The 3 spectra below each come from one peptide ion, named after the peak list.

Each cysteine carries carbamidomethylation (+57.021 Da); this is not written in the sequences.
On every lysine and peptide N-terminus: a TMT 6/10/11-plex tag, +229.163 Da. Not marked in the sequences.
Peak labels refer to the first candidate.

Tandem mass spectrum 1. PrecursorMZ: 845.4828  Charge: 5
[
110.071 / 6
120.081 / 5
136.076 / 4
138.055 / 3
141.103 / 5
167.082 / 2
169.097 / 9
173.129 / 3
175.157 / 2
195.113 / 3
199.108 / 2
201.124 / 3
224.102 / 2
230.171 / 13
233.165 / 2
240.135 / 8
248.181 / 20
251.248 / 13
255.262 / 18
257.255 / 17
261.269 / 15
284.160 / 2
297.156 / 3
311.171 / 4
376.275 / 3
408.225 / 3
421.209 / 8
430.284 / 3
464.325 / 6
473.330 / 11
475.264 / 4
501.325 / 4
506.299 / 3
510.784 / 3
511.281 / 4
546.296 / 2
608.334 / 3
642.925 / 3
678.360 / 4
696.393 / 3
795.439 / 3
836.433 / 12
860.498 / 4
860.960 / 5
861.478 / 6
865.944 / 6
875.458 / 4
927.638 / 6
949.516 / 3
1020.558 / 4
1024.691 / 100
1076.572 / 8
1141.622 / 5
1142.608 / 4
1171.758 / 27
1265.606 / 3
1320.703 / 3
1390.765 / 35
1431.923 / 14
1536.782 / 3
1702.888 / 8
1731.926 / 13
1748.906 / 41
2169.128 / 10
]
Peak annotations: 376.275 (y1 +K); 473.330 (y2 +P); 927.638 (y4 +PK); 464.325 (y4++); 1024.691 (y5 +P); 1171.758 (y6 +F); 642.925 (y7++ +I); 1431.923 (y8 +F); 430.284 (b2 +TV); 501.325 (b3 +A); 1390.765 (b9); 1748.906 (b12 +PTC); 2169.128 (b16); 1141.622 (b17++ +L); 865.944 (b12-H2O++); 141.103 (int(AP-CO)); 169.097 (int(AP)); 195.113 (int(PP)); 199.108 (int(PT)); 284.160 (int(PSV)); 408.225 (int(FIF)); 421.209 (int(PPPE)); 120.081 (immonium F); 230.171 (whole tag)
Putative peptide: TVAPSTCSKPTCPPPELLGGPSVFIFPPKPK
Confidence: 90%
Next best: none close
Monoisotopic mass: 4222.3710 Da
Precursor mass error: +1.6 ppm
Precursor neutral mass: 4222.378 Da
Order not fixed by the main ion series: T1-V2, P4-K9, P10-C12, P13-E16, L18-V23, P28-K29

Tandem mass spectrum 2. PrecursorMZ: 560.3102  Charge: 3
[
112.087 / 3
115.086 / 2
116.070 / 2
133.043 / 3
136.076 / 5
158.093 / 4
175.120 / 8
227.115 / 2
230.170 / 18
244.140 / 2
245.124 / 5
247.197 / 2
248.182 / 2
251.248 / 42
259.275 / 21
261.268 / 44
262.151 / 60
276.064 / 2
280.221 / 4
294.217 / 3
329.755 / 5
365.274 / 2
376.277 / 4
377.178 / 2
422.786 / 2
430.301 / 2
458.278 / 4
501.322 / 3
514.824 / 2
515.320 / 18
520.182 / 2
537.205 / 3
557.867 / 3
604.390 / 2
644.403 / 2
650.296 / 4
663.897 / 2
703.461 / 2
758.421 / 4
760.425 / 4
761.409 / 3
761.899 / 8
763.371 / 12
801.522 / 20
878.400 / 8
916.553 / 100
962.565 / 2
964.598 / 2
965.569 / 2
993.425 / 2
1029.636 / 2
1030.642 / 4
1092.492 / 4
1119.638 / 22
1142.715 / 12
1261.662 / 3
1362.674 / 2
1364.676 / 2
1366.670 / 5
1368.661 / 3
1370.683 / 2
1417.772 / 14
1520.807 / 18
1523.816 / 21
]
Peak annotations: 175.120 (y1 +R); 262.151 (y2 +S); 377.178 (y3 +D); 537.205 (y4 +C); 650.296 (y5 +I); 763.371 (y6 +I); 878.400 (y7 +D); 993.425 (y8 +D); 1092.492 (y9 +V); 294.217 (b1++ +K); 801.522 (b3 +VD); 916.553 (b4 +D); 1029.636 (b5 +I); 515.320 (b5++); 1142.715 (b6 +I); 1417.772 (b8 +CD); 158.093 (y1-NH3); 244.140 (y2-H2O); 245.124 (y2-NH3); 520.182 (y4-NH3); 276.064 (int(CD)); 112.087 (immonium R-NH3); 133.043 (immonium C(cam)); 230.170 (whole tag)
Putative peptide: KVDDIICDSR
Confidence: 99%
Next best: none close
Monoisotopic mass: 1677.9126 Da
Precursor mass error: -2.2 ppm
From protein: Laminin subunit beta-1 (Lamb1, P02469)
Organism: Mus musculus
Precursor neutral mass: 1677.909 Da
Order not fixed by the main ion series: none

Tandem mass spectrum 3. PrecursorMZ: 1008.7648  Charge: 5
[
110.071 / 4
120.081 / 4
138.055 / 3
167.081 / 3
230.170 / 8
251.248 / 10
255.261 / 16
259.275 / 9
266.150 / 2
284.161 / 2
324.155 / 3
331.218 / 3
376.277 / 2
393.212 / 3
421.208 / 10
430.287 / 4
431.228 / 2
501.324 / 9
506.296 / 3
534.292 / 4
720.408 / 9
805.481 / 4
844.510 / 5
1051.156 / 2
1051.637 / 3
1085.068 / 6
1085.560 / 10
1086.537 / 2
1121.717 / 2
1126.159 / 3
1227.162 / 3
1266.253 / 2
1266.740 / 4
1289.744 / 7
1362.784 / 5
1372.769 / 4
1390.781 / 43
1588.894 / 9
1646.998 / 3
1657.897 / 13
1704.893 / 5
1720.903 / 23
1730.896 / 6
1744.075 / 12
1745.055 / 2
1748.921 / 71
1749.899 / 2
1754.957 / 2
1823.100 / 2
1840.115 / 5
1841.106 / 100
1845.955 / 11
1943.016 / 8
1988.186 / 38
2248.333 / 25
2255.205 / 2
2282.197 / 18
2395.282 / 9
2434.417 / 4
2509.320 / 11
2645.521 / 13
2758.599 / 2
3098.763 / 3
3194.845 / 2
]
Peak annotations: 720.408 (y6); 1289.744 (y9 +PKD); 1646.998 (y10 +K); 1744.075 (y11 +P); 1841.106 (y12 +P); 1988.186 (y13 +F); 2248.333 (y15 +FI); 2434.417 (y17 +SV); 1266.253 (y18++ +P); 844.510 (y18+++); 2645.521 (y20 +GG); 2758.599 (y21 +L); 3194.845 (y25); 331.218 (b1 +T); 430.287 (b2 +V); 501.324 (b3 +A); 1390.781 (b9); 1588.894 (b11 +PT); 1748.921 (b12 +C); 1845.955 (b13 +P); 1943.016 (b14 +P); 1085.068 (b16++ +PE); 2282.197 (b17 +L); 2395.282 (b18 +L); 2509.320 (b20 +GG); 1823.100 (y12-H2O); 1372.769 (b9-H2O); 1730.896 (b12-H2O); 1362.784 (a9); 266.150 (int(PSV-H2O)); 284.161 (int(PSV)); 324.155 (int(PPE)); 421.208 (int(PPPE)); 431.228 (int(PSVF)); 534.292 (int(PPPEL)); 1121.717 (int(PPKPKD)); 120.081 (immonium F); 230.170 (whole tag)
Putative peptide: TVAPSTCSKPTCPPPELLGGPSVFIFPPKPKDTLMISR
Confidence: 99%
Next best: none close
Monoisotopic mass: 5038.7873 Da
Precursor mass error: +0.1 ppm
Precursor neutral mass: 5038.788 Da
Order not fixed by the main ion series: P4-K9, P10-T11, P15-E16, S22-V23, F24-I25, P30-D32, T33-R38

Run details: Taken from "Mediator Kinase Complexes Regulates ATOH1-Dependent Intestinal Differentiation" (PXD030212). Sampled organism(s): Mus musculus. The study asks how the Mediator kinases CDK8 and CDK19 control intestinal secretory cell differentiation. Mouse small intestinal organoids lacking both kinases were compared with wild-type organoids by phospho-proteomics, and Mediator and SWI/SNF interactors were identified by immunoprecipitation (MED1, MED12, ARID1A, IgG controls). The one deposited run is a TMT-multiplexed mix of conditions. Recorded for this sample: material: small intestinal organoids. Cleavage enzyme: trypsin. Acquisition was done on Orbitrap Exploris 480.